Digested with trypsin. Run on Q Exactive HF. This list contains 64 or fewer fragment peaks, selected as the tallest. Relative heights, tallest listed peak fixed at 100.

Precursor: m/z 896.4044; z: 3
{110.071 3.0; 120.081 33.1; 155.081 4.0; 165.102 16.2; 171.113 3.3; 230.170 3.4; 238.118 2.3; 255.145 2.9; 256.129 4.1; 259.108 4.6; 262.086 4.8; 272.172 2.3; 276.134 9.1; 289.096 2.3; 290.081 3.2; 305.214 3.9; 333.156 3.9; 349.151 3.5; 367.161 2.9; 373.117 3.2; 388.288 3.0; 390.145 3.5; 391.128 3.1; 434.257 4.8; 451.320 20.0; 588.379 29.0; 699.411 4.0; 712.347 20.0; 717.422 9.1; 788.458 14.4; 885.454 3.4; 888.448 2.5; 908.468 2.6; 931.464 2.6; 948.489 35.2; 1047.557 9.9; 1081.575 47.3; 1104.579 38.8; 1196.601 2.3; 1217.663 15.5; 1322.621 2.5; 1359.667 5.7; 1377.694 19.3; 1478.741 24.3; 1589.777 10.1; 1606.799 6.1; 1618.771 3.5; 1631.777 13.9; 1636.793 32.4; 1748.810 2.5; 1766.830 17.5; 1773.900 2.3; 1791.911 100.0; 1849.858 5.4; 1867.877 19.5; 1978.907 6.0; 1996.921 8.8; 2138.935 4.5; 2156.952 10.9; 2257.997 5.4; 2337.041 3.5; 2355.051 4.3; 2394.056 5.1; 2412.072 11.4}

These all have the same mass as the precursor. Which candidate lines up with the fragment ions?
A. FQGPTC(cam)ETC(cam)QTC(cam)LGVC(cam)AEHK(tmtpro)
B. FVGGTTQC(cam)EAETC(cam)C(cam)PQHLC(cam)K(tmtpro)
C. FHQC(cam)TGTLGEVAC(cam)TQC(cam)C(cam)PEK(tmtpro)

Best fit: A

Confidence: 0.99
Peaks accounted for: y1 (451.32); y2 (588.38); y3 (717.42); y4 (788.46); y5 (948.49); y6 (1047.56); y7 (1104.58); y8 (1217.66); y9 (1377.69); y10 (1478.74); y11 (1606.80); y12 (1766.83); y13 (1867.88); y14 (1996.92); y15 (2156.95); y16 (2258.00); y17 (2355.05); y18 (2412.07); b2 (276.13); b3 (333.16); y3-H2O (699.41); y5-NH3 (931.46); y11-NH3 (1589.78); y12-H2O (1748.81); y13-H2O (1849.86); y14-H2O (1978.91); y15-H2O (2138.94); y17-H2O (2337.04); y18-H2O (2394.06); b2-NH3 (259.11); int(GP) (155.08); int(LG) (171.11); int(GPT-H2O) (238.12); int(GPT) (256.13); int(TC(cam)) (262.09); int(C(cam)Q) (289.10); int(C(cam)E) (290.08); int(TC(cam)E-H2O) (373.12); int(TC(cam)Q) (390.15); int(TC(cam)E) (391.13); Imm-H (110.07); Imm-F (120.08); whole tag (305.21)